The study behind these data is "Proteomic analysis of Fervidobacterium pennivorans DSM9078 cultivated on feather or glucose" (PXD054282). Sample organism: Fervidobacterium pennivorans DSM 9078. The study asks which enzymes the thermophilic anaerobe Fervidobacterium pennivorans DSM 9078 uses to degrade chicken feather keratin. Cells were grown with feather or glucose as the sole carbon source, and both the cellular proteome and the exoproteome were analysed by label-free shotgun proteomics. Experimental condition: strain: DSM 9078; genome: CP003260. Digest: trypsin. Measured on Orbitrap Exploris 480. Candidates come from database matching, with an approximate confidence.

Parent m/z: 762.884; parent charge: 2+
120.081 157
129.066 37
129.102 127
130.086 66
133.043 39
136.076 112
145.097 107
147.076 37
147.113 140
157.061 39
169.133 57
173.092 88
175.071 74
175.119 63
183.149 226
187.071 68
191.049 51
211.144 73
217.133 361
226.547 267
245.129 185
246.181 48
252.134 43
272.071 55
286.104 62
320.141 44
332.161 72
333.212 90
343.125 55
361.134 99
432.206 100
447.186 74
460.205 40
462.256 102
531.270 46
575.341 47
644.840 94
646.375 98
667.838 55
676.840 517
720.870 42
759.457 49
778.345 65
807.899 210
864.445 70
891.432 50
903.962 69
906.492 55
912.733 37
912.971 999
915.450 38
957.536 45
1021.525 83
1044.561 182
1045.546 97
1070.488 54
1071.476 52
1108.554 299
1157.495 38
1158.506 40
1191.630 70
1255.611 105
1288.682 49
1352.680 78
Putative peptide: ATPFSDM[Oxidation]IAIESVK [75%] / ATPFSDM[Oxidation]LAIESVK [25%]
Leucine and isoleucine cannot be told apart here.
Observed mass: 1523.753 Da
Peak labels for the first candidate: imm(F) = 120.081, y1-18 = 129.102, y1-17 = 130.086, a2 = 145.097, y1 = 147.113, b2 = 173.092, y2 = 246.181, b3-18 = 252.134, internal-PFS = 332.161, y3 = 333.212, internal-PFSD = 447.186, y4 = 462.256, y5 = 575.341, y12-64^2 = 644.840, y6 = 646.375, y12-18^2 = 667.838, y12^2 = 676.840, y7 = 759.457, y8 = 906.492, y9 = 1021.525, y10-64 = 1044.561, y10 = 1108.554, y11-64 = 1191.630, y11 = 1255.611, y12-64 = 1288.682, y12 = 1352.680